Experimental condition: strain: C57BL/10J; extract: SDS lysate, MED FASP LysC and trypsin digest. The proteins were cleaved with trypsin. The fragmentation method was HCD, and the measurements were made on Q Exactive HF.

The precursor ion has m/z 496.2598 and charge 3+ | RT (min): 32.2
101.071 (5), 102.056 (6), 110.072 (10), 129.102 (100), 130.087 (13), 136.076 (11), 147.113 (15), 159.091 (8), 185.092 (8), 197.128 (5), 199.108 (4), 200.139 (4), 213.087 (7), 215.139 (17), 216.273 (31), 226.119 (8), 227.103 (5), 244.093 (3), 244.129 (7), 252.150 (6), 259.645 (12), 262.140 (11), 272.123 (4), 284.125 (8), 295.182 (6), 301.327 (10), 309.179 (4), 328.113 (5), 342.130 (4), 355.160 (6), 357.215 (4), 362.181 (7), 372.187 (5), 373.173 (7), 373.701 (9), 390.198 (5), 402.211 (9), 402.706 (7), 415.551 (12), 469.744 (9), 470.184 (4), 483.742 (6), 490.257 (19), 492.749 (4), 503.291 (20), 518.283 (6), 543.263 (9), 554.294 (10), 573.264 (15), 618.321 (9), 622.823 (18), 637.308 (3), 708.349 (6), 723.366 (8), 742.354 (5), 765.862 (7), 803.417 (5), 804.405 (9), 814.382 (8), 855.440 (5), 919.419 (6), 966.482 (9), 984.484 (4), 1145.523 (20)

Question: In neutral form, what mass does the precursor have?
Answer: Taking the proton mass 1.00728 off the m/z and then multiplying by 3 gives 1485.758 Da.

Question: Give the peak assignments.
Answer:
* 129.102 = y1-H2O
* 490.257 = prec-H2O^3+
* 622.823 = y10^2+
* 215.139 = a2
* 147.113 = y1
* 130.087 = y1-NH3
* 259.645 = b4-H2O^2+
* 415.551 = y10^3+
* 262.140 = y2
* 136.076 = imm Y
* 554.294 = y9^2+
* 110.072 = imm H
* 402.211 = b7-H2O^2+
* 804.405 = b7-NH3
* 373.701 = b6-H2O^2+
* 966.482 = b8-H2O
* 723.366 = y6
* 244.129 = y2-H2O
* 402.706 = b7-NH3^2+
* 373.173 = y3-NH3
* 102.056 = a1
* 483.742 = b8-H2O^2+
* 518.283 = b4-H2O
* 803.417 = b7-H2O
* 372.187 = y3-H2O
* 101.071 = imm Q
* 390.198 = y3
* 309.179 = b5-H2O^2+
* 984.484 = b8
* 492.749 = b8^2+
* 244.093 = int. QD

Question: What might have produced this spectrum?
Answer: ELHRVEGYIQDK 99%